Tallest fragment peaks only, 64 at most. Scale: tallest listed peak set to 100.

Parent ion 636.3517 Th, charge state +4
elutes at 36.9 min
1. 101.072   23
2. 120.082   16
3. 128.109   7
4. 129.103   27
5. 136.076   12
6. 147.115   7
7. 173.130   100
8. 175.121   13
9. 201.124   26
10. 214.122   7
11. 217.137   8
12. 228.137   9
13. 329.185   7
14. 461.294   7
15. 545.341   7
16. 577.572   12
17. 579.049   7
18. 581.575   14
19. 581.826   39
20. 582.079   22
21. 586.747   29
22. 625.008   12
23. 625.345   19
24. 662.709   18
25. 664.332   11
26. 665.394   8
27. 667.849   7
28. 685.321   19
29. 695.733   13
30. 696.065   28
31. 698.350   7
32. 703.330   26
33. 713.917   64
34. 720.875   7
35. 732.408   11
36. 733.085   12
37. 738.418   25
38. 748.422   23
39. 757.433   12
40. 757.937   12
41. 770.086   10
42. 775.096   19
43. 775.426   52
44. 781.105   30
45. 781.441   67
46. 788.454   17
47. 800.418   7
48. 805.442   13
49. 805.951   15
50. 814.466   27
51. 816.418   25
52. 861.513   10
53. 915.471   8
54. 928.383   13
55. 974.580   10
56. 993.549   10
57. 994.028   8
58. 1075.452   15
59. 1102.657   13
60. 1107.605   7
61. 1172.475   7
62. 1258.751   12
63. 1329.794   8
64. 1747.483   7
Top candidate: DKAATESLVNSPAGVQILTWWKK
Estimated confidence: very strong
PTMs: none
Elemental formula: C116H184N30O34
Precursor mass error: +7.3 ppm
Matched intensity: 34%
Bonds covered: 13 of 22
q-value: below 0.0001
From protein: Bacterial extracellular solute-binding protein (DEACI_1310, A0A8S0XVX2)
Protein's organism: Acididesulfobacillus acetoxydans
Stretches of unproven order: D1-S7, G14-V15, T19-W20, W21-K22
Peak assignments: immonium Q (101.072) | y1-18 (129.103) | y1 (147.115) | internal-AGV (228.137) | y3 (461.294) | y11^2+ (665.394) | b7-18 (685.321) | b7 (703.330) | y12^2+ (713.917) | b15^2+ (720.875) | y5 (748.422) | y13^2+ (757.433) | y13^2+ M+1 (757.937) | y14-18^2+ (805.442) | y14-17^2+ (805.951) | y14^2+ (814.466) | b8 (816.418) | y6 (861.513) | b9 (915.471) | y7 (974.580) | y8 (1102.657) | y10 (1258.751) | y11 (1329.794)

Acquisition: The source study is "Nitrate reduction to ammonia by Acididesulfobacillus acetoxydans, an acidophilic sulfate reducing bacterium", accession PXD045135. Source species: Acididesulfobacillus acetoxydans. Experimental condition: strain: DSM 29876; material: cells; medium: anoxic basal medium with glycerol and yeast extract; time: mid-exponential phase; treatment: nitrate as electron acceptor (20 mM nitrate). Proteins were subjected to digestion with trypsin. These are HCD spectra acquired on Orbitrap Exploris 480.